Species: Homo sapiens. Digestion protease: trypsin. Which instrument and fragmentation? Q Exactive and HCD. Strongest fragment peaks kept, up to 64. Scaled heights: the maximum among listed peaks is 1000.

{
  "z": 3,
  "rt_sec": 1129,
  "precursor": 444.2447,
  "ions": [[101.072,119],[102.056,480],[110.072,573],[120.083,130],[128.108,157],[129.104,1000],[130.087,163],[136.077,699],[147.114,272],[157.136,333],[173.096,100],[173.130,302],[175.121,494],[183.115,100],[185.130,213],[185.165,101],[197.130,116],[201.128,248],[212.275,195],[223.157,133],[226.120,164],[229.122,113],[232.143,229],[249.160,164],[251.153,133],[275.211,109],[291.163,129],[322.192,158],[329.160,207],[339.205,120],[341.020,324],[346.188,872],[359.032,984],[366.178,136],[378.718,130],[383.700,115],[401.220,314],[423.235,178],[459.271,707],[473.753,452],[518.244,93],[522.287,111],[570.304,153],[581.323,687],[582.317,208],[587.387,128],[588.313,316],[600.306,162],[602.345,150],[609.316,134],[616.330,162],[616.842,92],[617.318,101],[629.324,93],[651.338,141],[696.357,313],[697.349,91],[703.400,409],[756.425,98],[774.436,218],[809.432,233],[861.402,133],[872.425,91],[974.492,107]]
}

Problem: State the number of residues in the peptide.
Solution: It contains 12 residues.

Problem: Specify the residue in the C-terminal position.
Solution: Arginine [R].

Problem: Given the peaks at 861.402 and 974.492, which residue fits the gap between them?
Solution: The separation is 113.090, consistent with leucine or isoleucine (L/I) at residue mass 113.084.

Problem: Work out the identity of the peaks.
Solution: imm E = 102.056; y1 = 175.121; a2 = 201.128; b2 = 229.122; y2 = 232.143; y3-NH3 = 329.160; b3-H2O = 339.205; y3 = 346.188; y4 = 459.271; y5-H2O = 570.304; y5 = 588.313; y11-H2O 2+ = 600.306; y11 2+ = 609.316; y8 = 861.402; b8 = 872.425; y9 = 974.492

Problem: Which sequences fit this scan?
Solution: LDKLDGTEINGR (prob. 0.99)

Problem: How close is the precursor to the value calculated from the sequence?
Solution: The theoretical m/z is 444.2369, which gives an error of +17.6 ppm.

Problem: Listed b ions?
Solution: b2 and b8.